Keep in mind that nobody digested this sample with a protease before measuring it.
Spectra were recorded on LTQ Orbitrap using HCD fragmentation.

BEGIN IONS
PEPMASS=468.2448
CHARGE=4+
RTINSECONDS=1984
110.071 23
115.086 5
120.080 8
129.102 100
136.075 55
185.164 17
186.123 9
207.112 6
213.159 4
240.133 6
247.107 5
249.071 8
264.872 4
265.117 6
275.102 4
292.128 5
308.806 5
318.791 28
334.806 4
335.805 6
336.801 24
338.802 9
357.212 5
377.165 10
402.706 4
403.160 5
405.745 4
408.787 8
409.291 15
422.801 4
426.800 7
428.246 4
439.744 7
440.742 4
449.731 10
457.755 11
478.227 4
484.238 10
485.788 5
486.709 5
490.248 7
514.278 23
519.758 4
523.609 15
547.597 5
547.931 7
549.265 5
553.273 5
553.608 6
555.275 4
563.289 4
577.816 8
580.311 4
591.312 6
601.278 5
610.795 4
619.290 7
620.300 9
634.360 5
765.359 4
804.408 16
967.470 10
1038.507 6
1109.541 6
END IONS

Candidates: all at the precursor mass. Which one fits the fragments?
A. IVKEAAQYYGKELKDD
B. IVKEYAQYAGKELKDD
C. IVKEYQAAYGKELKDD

C; IVKEYQAAYGKELKDD.

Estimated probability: 99%
Explained peaks: immonium Y 136.08 | a2 185.16 | b2 213.16 | y2 249.07 | internal AYG 292.13 | internal VKE 357.21 | y3 377.17 | y7++ 402.71 | internal GKEL 428.25 | internal YGKE 478.23 | y8++ 484.24 | y4 490.25 | y9++ 519.76 | internal KEYQ 549.27 | y14+++ 553.27 | y14+++ 13C 553.61 | y10++ 555.28 | y5-H2O 601.28 | y11-NH3++ 610.80 | y5 619.29 | y13++ 765.36 | y7 804.41 | y8 967.47 | y9 1038.51 | y10 1109.54